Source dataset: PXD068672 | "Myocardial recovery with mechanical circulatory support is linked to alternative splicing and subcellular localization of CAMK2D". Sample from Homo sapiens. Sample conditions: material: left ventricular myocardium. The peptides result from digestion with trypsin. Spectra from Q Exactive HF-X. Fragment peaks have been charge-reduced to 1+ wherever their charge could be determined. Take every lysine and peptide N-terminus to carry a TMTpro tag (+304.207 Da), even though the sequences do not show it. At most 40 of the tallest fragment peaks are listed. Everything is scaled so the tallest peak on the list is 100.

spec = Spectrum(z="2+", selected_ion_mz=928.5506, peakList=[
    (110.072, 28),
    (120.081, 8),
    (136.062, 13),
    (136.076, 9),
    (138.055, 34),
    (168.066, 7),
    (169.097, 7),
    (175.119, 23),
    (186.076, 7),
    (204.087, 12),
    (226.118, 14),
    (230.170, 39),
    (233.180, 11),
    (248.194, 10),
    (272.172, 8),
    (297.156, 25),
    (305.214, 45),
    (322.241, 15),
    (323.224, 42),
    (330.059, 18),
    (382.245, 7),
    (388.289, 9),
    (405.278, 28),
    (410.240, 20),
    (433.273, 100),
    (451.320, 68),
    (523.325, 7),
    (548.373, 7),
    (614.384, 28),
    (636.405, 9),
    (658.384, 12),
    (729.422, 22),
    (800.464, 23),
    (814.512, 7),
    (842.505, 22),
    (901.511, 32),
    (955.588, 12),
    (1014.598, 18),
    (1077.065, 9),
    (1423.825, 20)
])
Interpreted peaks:
- immonium Y, 136.076
- PQ internal, 226.118
- PQA internal, 297.156
- tag ion, 305.214
- a1, 405.278
- PQAI internal, 410.240
- b1, 433.273
- y1, 451.320
- PQAII internal, 523.325
- y2, 614.384
- b3, 658.384
- b4, 729.422
- y3, 800.464
- a5, 814.512
- b5, 842.505
- y4, 901.511
- b6, 955.588
- y5, 1014.598
- y9, 1423.825
Possible sequences: {"QPQAIITWYK": "99%"}
PTMs: only the fixed ones | Chemical formula: C76[13C]14H140N16[15N]4O21 | Error: +0.7 ppm | Share of listed intensity explained: 62% | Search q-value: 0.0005 | Observed mass: 1855.087 Da